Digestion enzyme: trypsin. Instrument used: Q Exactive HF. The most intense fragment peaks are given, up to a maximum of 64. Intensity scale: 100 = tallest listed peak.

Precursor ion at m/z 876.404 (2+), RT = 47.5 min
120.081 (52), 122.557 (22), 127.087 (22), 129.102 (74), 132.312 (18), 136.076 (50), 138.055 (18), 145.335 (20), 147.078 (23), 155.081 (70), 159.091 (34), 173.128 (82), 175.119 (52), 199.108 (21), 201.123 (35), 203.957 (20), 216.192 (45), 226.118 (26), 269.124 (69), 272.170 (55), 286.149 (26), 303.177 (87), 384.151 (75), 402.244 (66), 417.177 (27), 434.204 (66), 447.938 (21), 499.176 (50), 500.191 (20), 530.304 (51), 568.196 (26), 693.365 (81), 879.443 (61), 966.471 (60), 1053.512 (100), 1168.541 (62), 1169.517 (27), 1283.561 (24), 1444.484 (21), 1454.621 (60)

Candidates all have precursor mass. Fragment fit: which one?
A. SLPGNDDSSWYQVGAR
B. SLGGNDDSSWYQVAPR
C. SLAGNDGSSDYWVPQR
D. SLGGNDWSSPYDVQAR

Result: A, SLPGNDDSSWYQVGAR. Matched b and y fragment ions: 12 for A, 3 for B, 3 for C and 2 for D.

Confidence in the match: 0.99
Ion assignments:
y1 175.12
y3 303.18
y4 402.24
y5 530.30
y6 693.37
y7 879.44
y8 966.47
y9 1053.51
y10 1168.54
y11 1283.56
y13 1454.62
b2 201.12
y3-NH3 286.15
a2 173.13
PG-CO internal 127.09
PG internal 155.08
PGN internal 269.12
PGND internal 384.15
PGNDD internal 499.18
imm Y 136.08
imm W 159.09